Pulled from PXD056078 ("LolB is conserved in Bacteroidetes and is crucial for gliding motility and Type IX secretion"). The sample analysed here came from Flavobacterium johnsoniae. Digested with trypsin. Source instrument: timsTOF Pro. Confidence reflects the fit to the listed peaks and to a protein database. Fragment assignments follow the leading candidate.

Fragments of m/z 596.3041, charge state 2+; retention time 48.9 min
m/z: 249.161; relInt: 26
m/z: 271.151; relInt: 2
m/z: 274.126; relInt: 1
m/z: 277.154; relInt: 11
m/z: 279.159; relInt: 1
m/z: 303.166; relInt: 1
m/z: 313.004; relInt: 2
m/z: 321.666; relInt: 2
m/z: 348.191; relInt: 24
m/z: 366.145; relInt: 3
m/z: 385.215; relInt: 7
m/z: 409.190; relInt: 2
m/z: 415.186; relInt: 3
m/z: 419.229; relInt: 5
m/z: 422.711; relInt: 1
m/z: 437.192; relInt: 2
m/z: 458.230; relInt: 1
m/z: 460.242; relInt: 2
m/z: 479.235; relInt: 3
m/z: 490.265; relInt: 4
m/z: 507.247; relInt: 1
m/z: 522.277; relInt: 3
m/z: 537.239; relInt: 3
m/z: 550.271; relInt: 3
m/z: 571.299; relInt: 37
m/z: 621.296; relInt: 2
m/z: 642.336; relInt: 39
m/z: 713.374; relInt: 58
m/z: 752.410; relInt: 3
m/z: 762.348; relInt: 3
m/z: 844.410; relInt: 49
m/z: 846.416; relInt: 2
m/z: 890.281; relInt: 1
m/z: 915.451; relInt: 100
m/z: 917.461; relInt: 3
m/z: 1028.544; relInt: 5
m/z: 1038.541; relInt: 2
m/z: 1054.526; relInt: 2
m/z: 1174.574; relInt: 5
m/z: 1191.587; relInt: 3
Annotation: 844.410 y7, 422.711 y7++, 915.451 y8, 458.230 y8++, 1028.544 y9, 277.154 b2, 348.191 b3, 321.666 y5-H2O++, 249.161 a2
Hits:
1. YIAPSQLEDR (confidence 90%)
Monoisotopic mass: 1190.5932 Da | Cleavages seen: 3 of 9 | From protein: Dipeptidyl aminopeptidase/acylaminoacyl peptidase (BKM63_17525, A0A1J7BPZ8) | Organism: Flavobacterium johnsoniae | Residues the ladder does not order: P4-R10